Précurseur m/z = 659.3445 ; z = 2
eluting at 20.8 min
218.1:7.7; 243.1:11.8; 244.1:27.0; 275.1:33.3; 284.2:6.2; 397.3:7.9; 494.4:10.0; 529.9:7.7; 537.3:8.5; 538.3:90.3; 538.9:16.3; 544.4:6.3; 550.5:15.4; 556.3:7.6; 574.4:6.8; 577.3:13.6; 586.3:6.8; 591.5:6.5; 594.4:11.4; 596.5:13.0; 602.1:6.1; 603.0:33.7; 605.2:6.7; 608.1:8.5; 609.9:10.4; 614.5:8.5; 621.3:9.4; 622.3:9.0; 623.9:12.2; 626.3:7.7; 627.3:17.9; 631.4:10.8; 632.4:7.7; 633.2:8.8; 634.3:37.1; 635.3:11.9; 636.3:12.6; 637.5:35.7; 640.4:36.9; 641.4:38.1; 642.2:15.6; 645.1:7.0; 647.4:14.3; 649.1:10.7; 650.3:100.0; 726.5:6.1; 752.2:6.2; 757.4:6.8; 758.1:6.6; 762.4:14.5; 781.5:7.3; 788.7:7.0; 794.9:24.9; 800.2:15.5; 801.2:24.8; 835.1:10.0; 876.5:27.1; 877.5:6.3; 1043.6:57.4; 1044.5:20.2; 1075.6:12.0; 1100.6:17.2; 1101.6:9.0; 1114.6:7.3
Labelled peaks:
218.1,y2
537.3,y4
634.3,y5
762.4,y6
876.5,y7
1075.6,y9
603.0,y10++
243.1,b2
556.3,b5
781.5,b7
1100.6,b9
538.3,y9++ or b5-H2O
650.3,precursor-H2O++
635.3,y5 13C
877.5,y7 13C
1101.6,b9 13C
Possible identities: {"IEAQNKPFD[Carbamidomethyl]AK": "45%", "IEAQNKPFDAK[Carbamidomethyl]": "25%", "anything else": "30%"}
Neutral mass: 1316.674 Da

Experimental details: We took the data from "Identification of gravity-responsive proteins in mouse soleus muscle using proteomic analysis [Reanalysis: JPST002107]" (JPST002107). Sample origin: Mus musculus. Enzyme: trypsin. Mass spectrometer LTQ Orbitrap Elite, fragmentation CID. Fragment masses are of low resolution, good to about 0.5 m/z.